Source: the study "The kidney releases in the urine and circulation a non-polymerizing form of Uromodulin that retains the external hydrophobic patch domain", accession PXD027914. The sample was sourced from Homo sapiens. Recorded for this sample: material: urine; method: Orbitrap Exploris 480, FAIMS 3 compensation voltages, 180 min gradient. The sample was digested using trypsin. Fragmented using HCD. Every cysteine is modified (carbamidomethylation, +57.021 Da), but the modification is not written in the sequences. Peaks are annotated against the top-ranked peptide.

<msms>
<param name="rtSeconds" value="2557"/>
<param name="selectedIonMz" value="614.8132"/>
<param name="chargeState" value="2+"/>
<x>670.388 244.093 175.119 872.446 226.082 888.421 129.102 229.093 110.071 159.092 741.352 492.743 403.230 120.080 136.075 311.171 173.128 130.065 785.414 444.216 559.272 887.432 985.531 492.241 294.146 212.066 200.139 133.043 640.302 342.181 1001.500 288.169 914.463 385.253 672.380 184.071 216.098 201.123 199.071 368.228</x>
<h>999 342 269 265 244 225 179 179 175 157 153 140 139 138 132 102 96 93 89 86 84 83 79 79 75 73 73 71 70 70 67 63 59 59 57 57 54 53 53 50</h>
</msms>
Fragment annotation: int. IS-28 at 173.13; y(1) at 175.12; int. IS at 201.12; a(2) at 216.10; b(2)-18 at 226.08; b(2) at 244.09; y(3)-17 at 368.23; y(3) at 385.25; y(6) at 670.39; y(7) at 785.41; y(8) at 872.45; y(9) at 985.53
Matches:
#1 ENISDPTSPLR: firm
PTMs: none
Elemental formula: C51H85N15O20
Monoisotopic mass: 1227.6095 Da
Bond coverage: 6 of 10
Likely also present: NNLFTSSAGYR, charge 2, m/z 615.30; its peaks: b(2) at 229.09; y(6) at 640.30; y(7) at 741.35; y(8) at 888.42; y(9) at 1001.50